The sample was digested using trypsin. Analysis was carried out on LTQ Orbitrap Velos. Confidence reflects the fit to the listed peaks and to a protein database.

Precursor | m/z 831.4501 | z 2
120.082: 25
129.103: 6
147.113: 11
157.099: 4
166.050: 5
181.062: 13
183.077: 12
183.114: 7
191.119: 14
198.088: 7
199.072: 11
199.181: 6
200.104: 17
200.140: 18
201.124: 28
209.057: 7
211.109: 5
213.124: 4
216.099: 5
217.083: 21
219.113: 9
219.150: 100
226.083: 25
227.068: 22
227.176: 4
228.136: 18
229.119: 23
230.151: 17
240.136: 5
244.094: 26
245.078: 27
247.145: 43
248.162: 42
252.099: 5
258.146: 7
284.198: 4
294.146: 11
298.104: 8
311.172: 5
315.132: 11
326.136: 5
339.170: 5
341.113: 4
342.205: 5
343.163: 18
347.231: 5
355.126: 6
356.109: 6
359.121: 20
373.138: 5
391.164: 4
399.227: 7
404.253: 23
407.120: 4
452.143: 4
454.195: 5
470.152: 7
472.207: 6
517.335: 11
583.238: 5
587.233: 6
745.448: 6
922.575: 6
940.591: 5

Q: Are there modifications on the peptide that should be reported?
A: No reportable modification.

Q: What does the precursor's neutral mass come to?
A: Evaluating 2 × (m/z − 1.00728) gives 1660.886 Da.

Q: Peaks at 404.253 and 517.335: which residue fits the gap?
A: They sit 113.082 apart, and that matches leucine or isoleucine (L/I) (residue mass 113.084).

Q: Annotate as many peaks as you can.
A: 147.113 -> y1+, 248.162 -> y2+, 347.231 -> y3+, 404.253 -> y4+, 517.335 -> y5+, 745.448 -> y7+, 247.145 -> b2+, 129.103 -> y1-H2O+, 230.151 -> y2-H2O+, 219.150 -> a2+, 240.136 -> GVT-H2O internal, 258.146 -> GVT internal, 284.198 -> IIG internal, 315.132 -> AQD internal, 341.113 -> DEN-H2O internal, 342.205 -> IDI internal, 343.163 -> NID internal, 355.126 -> QDE-H2O internal, 359.121 -> DEN internal, 373.138 -> QDE internal, 399.227 -> DIIG internal, 472.207 -> DENI internal, 120.082 -> immonium F

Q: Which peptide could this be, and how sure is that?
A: VFAQDENIDIIGVTK
Match confidence: high

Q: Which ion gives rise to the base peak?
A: You are looking at a2+ at m/z 219.150, which corresponds to the first 2 residues (VF), charge 1+, minus CO.

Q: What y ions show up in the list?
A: y1, y2, y3, y4, y5 and y7.